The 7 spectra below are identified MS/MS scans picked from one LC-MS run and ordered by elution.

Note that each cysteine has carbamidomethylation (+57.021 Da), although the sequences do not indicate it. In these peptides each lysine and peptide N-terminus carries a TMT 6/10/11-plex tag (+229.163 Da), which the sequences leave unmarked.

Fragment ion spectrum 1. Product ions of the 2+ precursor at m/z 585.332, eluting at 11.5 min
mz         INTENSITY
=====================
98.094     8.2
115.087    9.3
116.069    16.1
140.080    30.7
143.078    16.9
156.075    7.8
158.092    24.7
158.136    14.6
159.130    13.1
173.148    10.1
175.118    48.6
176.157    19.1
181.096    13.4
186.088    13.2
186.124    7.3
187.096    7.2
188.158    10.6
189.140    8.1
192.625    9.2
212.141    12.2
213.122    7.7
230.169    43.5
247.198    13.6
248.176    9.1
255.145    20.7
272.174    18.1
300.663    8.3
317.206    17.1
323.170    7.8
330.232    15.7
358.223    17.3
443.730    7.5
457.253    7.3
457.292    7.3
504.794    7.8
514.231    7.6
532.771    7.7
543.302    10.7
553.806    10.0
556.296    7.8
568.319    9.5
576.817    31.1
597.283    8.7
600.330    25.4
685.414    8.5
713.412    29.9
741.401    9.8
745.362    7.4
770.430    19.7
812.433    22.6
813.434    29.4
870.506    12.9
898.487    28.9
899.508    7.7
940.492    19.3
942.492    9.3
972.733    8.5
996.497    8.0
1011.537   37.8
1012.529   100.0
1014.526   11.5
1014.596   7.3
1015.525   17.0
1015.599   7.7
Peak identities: 175.118 = y1 | 272.174 = y2 | 457.253 = y4 | 741.401 = y7 | 812.433 = y8 | 358.223 = b1 | 543.302 = b3 | 600.330 = b4 | 713.412 = b5 | 770.430 = b6 | 898.487 = b7 | 158.092 = y1-NH3 | 255.145 = y2-NH3 | 330.232 = a1 | 685.414 = a5 | 576.817 = precursor-NH3++ | 230.169 = whole tag
Top hit: QANGLGQPR, very high
Modified residues: only the fixed ones
Monoisotopic mass: 1168.6516 Da
Cleavages seen: 8 of 8

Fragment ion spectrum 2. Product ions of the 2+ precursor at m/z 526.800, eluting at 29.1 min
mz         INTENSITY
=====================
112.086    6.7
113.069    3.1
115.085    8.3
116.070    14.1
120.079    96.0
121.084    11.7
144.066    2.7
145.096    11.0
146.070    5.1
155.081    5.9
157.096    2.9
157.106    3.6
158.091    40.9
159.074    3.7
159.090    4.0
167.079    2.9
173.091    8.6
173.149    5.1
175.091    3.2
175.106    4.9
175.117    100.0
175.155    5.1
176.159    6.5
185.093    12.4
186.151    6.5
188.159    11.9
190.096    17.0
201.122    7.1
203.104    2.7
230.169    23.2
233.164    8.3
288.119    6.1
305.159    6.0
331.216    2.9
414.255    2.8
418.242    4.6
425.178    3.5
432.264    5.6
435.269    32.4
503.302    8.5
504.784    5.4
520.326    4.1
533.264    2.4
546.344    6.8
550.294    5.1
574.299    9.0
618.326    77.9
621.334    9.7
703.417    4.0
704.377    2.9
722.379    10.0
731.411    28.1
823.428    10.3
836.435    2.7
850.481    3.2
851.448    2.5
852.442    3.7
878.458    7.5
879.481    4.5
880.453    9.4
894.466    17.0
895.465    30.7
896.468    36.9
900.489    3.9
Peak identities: 175.117 = y1 | 435.269 = y3 | 550.294 = y4 | 621.334 = y5 | 722.379 = y6 | 331.216 = b1 | 432.264 = b2 | 503.302 = b3 | 618.326 = b4 | 731.411 = b5 | 157.106 = y1-H2O | 158.091 = y1-NH3 | 305.159 = y2-NH3 | 418.242 = y3-NH3 | 533.264 = y4-NH3 | 414.255 = b2-H2O | 703.417 = a5 | 145.096 = int. TA-CO | 155.081 = int. TA-H2O | 173.091 = int. TA | 288.119 = int. TAD | 112.086 = immonium R-NH3 | 120.079 = immonium F | 230.169 = whole tag | 121.084 = immonium F iso1
Top hit: TTADLFR, very high
Modified residues: only the fixed ones
Monoisotopic mass: 1051.5865 Da
Cleavages seen: 6 of 6
Protein match: Uncharacterized protein (HaLaN_01526, A0A699YIX8)
Residues: 159-165

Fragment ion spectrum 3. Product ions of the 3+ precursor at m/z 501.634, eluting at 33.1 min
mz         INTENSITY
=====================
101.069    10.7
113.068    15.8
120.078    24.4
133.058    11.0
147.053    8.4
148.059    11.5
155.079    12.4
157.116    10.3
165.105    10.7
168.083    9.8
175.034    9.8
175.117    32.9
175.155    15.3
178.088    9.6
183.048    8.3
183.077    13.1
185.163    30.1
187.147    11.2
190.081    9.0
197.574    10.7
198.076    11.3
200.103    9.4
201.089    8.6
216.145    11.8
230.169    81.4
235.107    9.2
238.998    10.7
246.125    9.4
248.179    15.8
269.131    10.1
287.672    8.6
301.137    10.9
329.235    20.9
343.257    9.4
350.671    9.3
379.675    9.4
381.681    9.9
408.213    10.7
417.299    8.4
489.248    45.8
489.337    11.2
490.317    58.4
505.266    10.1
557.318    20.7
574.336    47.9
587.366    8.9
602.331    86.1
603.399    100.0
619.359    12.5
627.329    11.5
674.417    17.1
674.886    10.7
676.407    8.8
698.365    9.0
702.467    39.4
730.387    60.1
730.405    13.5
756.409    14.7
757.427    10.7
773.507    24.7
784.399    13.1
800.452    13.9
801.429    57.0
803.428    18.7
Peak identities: 490.317 = y2 | 603.399 = y3 | 702.467 = y4 | 773.507 = y5 | 489.248 = b3 | 602.331 = b4 | 730.387 = b5 | 801.429 = b6 | 784.399 = b6-NH3 | 574.336 = a4 | 101.069 = immonium Q | 230.169 = whole tag
Top hit: DSGIQAVINK, very high
Modified residues: only the fixed ones
Monoisotopic mass: 1501.8870 Da
Cleavages seen: 6 of 9
Protein match: Protein GPR107 (HaLaN_07828, A0A699YQM2)
Residues: 41-50

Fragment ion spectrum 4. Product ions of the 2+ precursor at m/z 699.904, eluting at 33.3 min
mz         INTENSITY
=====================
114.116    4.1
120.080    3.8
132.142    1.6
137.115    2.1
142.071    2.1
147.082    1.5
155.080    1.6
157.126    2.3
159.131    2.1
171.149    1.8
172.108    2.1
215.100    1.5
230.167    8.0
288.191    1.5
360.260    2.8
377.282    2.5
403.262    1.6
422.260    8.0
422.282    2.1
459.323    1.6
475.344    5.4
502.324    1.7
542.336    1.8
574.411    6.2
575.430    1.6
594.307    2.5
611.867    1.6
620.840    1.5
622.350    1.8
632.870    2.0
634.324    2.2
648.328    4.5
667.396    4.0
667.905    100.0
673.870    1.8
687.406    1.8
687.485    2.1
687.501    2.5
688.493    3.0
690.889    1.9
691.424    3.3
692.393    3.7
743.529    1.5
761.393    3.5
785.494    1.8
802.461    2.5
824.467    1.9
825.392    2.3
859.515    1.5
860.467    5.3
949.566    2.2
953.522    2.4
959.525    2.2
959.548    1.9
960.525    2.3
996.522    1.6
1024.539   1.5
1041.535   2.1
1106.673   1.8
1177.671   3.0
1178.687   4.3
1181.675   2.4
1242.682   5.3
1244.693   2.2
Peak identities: 475.344 = y2 | 574.411 = y3 | 687.501 = y4 | 949.566 = y6 | 825.392 = b5 | 785.494 = y5-NH3 | 860.467 = b6-CH4SO | 422.260 = a2 | 667.905 = precursor-CH4SO++ | 690.889 = precursor-H2O++
Top hit: GYM[Oxidation]DLVVK, high
Modified residues: oxidation on M3
Monoisotopic mass: 1397.7994 Da
Cleavages seen: 4 of 7

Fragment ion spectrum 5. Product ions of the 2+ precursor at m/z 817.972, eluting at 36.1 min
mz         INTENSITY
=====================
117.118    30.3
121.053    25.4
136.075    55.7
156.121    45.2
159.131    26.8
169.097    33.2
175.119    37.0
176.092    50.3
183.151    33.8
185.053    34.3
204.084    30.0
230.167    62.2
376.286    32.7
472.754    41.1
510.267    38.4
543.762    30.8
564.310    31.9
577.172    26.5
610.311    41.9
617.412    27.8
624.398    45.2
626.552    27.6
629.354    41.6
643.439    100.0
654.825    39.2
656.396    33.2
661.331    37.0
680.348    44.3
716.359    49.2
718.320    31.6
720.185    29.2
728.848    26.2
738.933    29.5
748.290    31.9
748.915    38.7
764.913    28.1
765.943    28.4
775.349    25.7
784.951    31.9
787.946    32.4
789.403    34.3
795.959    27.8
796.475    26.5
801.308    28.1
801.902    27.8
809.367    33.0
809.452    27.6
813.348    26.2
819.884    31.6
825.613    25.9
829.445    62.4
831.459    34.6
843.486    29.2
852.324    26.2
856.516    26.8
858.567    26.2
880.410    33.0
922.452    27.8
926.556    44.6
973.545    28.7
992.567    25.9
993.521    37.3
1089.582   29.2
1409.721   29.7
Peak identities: 643.439 = y4 | 716.359 = b4 | 829.445 = b5 | 1089.582 = b7 | 809.452 = precursor-NH3++ | 136.075 = immonium Y
Top hit: EEEVLYPAVK, high
Modified residues: only the fixed ones
Monoisotopic mass: 1633.9333 Da
Cleavages seen: 4 of 9

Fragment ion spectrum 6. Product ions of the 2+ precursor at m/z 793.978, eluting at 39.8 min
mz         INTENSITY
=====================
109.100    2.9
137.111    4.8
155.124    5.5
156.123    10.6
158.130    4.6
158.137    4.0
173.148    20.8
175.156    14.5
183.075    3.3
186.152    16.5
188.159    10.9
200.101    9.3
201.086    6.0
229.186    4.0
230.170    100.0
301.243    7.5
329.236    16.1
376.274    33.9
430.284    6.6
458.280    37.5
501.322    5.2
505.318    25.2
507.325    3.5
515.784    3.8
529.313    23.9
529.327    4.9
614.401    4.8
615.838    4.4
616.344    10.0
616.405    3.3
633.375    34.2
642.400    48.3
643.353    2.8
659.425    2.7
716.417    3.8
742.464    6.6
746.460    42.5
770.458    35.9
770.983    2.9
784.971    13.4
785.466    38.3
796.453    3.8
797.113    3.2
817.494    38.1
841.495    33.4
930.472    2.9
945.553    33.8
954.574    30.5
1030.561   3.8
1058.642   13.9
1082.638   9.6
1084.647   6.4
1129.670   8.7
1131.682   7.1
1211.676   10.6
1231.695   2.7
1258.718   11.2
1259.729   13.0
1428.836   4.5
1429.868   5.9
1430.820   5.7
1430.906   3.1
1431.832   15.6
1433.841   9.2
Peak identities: 376.274 = y1 | 505.318 = y2 | 633.375 = y3 | 746.460 = y4 | 817.494 = y5 | 945.553 = y6 | 1058.642 = y7 | 1129.670 = y8 | 1258.718 = y9 | 329.236 = b1 | 458.280 = b2 | 529.313 = b3 | 642.400 = b4 | 770.458 = b5 | 841.495 = b6 | 954.574 = b7 | 1082.638 = b8 | 1211.676 = b9 | 616.344 = y3-NH3 | 301.243 = a1 | 430.284 = a2 | 501.322 = a3 | 614.401 = a4 | 742.464 = a5 | 784.971 = precursor-H2O++ | 785.466 = precursor-NH3++ | 183.075 = int. EA-H2O | 200.101 = int. QA | 201.086 = int. EA | 230.170 = whole tag | 1259.729 = y9 iso1
Top hit: VEALQALQEK, very high
Modified residues: only the fixed ones
Monoisotopic mass: 1585.9445 Da
Cleavages seen: 9 of 9
Protein match: Nucleosome assembly protein (HaLaN_06268, A0A699Z5Z9)
Residues: 86-95

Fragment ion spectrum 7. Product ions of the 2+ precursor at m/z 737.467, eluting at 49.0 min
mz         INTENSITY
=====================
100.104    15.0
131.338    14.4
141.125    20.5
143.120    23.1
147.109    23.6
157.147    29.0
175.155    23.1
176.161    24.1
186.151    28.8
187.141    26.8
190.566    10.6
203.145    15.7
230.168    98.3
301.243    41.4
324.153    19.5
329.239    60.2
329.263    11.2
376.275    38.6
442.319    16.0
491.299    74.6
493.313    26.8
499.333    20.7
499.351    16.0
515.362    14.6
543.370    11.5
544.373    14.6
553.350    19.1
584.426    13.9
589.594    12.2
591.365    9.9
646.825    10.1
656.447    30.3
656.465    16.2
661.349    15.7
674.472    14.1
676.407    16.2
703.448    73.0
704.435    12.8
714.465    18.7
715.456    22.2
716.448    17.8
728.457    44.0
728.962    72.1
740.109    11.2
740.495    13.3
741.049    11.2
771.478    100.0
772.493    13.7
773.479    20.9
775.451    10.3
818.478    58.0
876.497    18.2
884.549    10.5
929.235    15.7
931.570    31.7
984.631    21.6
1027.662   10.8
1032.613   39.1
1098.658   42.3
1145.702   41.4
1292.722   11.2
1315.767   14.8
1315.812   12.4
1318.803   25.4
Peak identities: 376.275 = y1 | 491.299 = y2 | 703.448 = y4 | 818.478 = y5 | 931.570 = y6 | 1032.613 = y7 | 1145.702 = y8 | 329.239 = b1 | 442.319 = b2 | 543.370 = b3 | 656.447 = b4 | 771.478 = b5 | 884.549 = b6 | 1098.658 = b8 | 301.243 = a1 | 728.457 = precursor-H2O++ | 728.962 = precursor-NH3++ | 230.168 = whole tag
Top hit: VITLDLVDK, very high
Modified residues: only the fixed ones
Monoisotopic mass: 1472.9220 Da
Cleavages seen: 8 of 8

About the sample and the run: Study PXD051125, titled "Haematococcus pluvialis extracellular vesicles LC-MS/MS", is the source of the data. EVs isolated from culture medium; proteins extracted with an exosome protein kit, reduced with DTT, alkylated with iodoacetamide, trypsin digested, C18 desalted, TMT labelled, HPLC fractionated, LC-MS/MS, MaxQuant. Sample conditions: organism: Haematococcus pluvialis; material: extracellular vesicles from culture medium; treatment: high light (350 µmol/m2/s) and sodium acetate (45 mM) stress; extract: exosome protein extraction kit, tryptic peptides; method: TMT labelling, HPLC fractionation, LC-MS/MS. Cleavage enzyme: trypsin.